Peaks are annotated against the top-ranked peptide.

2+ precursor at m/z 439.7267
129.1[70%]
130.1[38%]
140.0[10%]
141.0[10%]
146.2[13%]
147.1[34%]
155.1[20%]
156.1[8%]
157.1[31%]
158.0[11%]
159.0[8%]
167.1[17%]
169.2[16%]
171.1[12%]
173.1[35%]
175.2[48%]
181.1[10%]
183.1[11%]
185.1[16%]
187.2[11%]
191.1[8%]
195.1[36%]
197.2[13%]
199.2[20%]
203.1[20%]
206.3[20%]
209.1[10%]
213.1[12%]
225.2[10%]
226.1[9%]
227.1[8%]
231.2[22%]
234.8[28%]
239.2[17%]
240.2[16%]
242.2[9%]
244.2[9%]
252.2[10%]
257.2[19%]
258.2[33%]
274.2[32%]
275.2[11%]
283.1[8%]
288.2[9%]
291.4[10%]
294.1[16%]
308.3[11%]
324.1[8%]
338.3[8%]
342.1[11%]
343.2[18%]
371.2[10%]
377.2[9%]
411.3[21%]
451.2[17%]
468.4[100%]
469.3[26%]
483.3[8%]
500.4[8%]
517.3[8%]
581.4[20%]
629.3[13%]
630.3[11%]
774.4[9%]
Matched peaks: 175.2 = y1, 199.2 = a2, 209.1 = b2-18, 227.1 = b2, 234.8 = y4(2+), 257.2 = y2-17, 274.2 = y2, 291.4 = y5(2+), 411.3 = y3 or b4, 451.2 = b5-17, 468.4 = y4, 469.3 = y4+i, 581.4 = y5
Best hit: [Ammonia-loss]-QDALGHVR
Probability: 99%
Modified residues: ammonia loss on the N-terminus
Elemental formula: C37H59N13O12
Precursor error: -2.0 ppm
Share of listed intensity explained: 31%
Backbone bonds with an ion: 5 of 7
Protein match: 1-acyl-sn-glycerol-3-phosphate acyltransferase epsilon (Agpat5, Q9D1E8)
Location: 109-116
Protein's organism: Mus musculus
Measured neutral mass: 877.439 Da

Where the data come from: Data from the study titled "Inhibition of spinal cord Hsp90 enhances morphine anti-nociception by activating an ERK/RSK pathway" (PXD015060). The material is from Mus musculus. Sample details: material: spinal cord lysate; extract: SDS-PAGE gel slice, in-gel trypsin digest. Instrument = Orbitrap Fusion Lumos. Low-resolution MS/MS; allow 0.5 m/z on fragment masses.